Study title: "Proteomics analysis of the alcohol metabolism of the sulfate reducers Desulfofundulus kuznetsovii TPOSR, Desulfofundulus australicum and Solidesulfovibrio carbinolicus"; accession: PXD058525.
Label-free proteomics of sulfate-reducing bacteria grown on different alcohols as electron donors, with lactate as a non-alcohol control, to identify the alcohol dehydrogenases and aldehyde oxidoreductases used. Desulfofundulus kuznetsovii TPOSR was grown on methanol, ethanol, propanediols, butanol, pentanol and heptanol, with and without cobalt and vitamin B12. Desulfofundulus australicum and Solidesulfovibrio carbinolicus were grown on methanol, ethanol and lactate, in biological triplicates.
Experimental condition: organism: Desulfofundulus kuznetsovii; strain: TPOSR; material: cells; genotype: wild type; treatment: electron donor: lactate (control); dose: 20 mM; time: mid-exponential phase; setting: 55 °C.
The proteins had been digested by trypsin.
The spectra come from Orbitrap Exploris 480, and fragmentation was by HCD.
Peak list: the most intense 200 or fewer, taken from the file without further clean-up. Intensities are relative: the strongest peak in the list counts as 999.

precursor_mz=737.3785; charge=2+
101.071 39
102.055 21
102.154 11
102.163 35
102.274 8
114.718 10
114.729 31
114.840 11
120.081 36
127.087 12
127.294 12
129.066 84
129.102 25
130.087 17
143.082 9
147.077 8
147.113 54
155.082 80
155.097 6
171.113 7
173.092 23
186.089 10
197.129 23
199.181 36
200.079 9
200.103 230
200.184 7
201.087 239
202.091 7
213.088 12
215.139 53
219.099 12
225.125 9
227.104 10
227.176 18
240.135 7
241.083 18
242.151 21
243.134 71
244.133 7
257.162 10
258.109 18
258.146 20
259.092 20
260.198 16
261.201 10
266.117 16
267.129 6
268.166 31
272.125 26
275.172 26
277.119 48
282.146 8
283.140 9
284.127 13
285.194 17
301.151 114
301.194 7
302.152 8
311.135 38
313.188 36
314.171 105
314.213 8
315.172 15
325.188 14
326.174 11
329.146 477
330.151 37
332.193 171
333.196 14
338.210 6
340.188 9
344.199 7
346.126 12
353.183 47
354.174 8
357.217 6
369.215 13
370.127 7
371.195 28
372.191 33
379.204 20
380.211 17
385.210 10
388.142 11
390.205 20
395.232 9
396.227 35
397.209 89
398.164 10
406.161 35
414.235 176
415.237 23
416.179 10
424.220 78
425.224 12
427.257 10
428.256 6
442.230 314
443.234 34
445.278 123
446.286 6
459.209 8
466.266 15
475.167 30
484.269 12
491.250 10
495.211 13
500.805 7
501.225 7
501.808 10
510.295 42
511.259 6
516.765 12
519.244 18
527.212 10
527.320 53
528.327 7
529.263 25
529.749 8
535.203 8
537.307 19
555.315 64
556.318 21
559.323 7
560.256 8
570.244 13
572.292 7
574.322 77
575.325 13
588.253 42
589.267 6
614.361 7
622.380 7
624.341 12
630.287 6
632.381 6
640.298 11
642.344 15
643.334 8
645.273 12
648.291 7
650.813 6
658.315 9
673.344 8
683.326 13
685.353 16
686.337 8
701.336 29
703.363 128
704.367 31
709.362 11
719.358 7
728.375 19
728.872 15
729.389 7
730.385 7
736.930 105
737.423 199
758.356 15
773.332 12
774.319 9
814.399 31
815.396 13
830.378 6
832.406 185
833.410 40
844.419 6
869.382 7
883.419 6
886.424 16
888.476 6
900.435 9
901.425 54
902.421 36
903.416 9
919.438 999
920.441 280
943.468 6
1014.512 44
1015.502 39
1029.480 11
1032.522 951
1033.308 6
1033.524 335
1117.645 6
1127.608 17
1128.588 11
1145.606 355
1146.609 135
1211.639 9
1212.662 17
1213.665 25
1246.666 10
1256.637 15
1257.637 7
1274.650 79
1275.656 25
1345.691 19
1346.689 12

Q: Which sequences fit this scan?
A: {"GAAEIISGEELEQK": "90%", "GAAEIISEGELEQK": "5%"}

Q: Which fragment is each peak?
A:
- 101.071: a2
- 102.055: imm. E
- 129.066: b2
- 129.102: y1-H2O
- 130.087: y1-NH3
- 143.082: int. AA
- 147.113: y1
- 173.092: int. AE-CO
- 199.181: int. II-CO
- 200.103: b3
- 200.184: int. II-CO 13C
- 201.087: int. AE
- 202.091: int. AE 13C
- 215.139: int. EI-CO
- 225.125: int. EI-H2O
- 227.176: int. II
- 241.083: int. EE-H2O
- 243.134: int. EI
- 257.162: y2-H2O
- 258.109: int. EQ
- 258.146: y2-NH3
- 259.092: int. EE
- 272.125: int. AAE
- 275.172: y2
- 301.151: a4
- 302.152: a4 13C
- 311.135: b4-H2O
- 314.171: int. AEI
- 315.172: int. AEI 13C
- 329.146: b4
- 330.151: b4 13C
- 353.183: int. LEQ-H2O
- 371.195: int. LEQ
- 385.210: int. AAEI
- 414.235: a5
- 415.237: a5 13C
- 424.220: b5-H2O
- 425.224: b5-H2O 13C
- 427.257: int. AEII
- 442.230: b5
- 443.234: b5 13C
- 516.765: y9^2+
- 527.320: a6
- 528.327: a6 13C
- 537.307: b6-H2O
- 555.315: b6
- 556.318: b6 13C
- 624.341: b7-H2O
- 642.344: b7
- 673.344: y12^2+
- 728.375: prec-H2O^2+
- 728.872: prec-H2O^2+ 13C
- 758.356: y6-NH3
- 814.399: y7-H2O
- 815.396: y7-H2O 13C
- 832.406: y7
- 833.410: y7 13C
- 901.425: y8-H2O
- 902.421: y8-H2O 13C
- 903.416: y8-H2O 13C2
- 919.438: y8
- 920.441: y8 13C
- 1014.512: y9-H2O
- 1015.502: y9-NH3
- 1032.522: y9
- 1033.524: y9 13C
- 1128.588: y10-NH3
- 1145.606: y10
- 1146.609: y10 13C
- 1256.637: y11-H2O
- 1257.637: y11-H2O 13C
- 1274.650: y11
- 1275.656: y11 13C
- 1345.691: y12
- 1346.689: y12 13C

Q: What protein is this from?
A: Tyrosine--tRNA ligase (tyrS, A0A1M5BXM4, Desulfofundulus australicus), residues 14 to 27.

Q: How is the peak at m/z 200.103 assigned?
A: mz=200.103; ion=b3; description=the first 3 residues (GAA), charge 1+

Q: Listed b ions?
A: b2, b3, b4, b5, b6 and b7.

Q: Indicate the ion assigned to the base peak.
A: Identity of m/z 919.438: y8 - the last 8 residues (SGEELEQK), charge 1+.